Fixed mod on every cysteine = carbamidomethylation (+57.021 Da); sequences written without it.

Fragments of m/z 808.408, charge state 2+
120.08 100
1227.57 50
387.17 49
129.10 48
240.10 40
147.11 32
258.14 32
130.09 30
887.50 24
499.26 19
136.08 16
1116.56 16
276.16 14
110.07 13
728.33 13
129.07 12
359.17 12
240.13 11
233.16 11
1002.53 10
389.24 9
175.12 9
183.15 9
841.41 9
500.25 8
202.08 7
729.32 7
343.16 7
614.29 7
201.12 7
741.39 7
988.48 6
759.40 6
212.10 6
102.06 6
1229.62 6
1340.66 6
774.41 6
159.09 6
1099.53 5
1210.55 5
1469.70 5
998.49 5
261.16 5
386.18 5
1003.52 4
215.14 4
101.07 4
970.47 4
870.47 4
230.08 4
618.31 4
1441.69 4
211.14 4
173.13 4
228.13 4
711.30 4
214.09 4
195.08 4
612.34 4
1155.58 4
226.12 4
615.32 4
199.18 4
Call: [-17.0265]-QQFLNDLRNDIEK
Chance of being right: 0.99
Mods: cyclisation to pyroglutamate on the N-terminus; Formula: C70H110N20O24; Taxon: Homo sapiens; Residues the ladder does not order: Q1-Q2, N9-D10
Fragment ions: 147.11 (y1), 276.16 (y2), 389.24 (y3), 618.31 (y5), 774.41 (y6), 887.50 (y7), 1002.53 (y8), 1116.56 (y9), 240.10 (b2), 387.17 (b3), 500.25 (b4), 614.29 (b5), 729.32 (b6), 998.49 (b8), 1227.57 (b10), 1340.66 (b11), 1469.70 (b12), 129.10 (y1-H2O), 130.09 (y1-NH3), 258.14 (y2-H2O), 870.47 (y7-NH3), 1099.53 (y9-NH3), 711.30 (b6-H2O), 1210.55 (b10-NH3), 212.10 (a2), 359.17 (a3), 202.08 (int(ND-CO)), 228.13 (int(LN)), 230.08 (int(ND)), 233.16 (int(FL-CO)), 261.16 (int(FL)), 343.16 (int(LND)), 386.18 (int(RND)), 499.26 (int(NDLR)), 101.07 (Imm-Q), 102.06 (Imm-E), 120.08 (Imm-F)

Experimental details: The sample comes from Homo sapiens. Sample conditions: material: primary fibroblasts; treatment: interleukin 1-beta; extract: cytoplasmic fraction; method: Q Exactive, data-dependent, label-free. The proteins underwent trypsin digestion. Fragmentation type: HCD.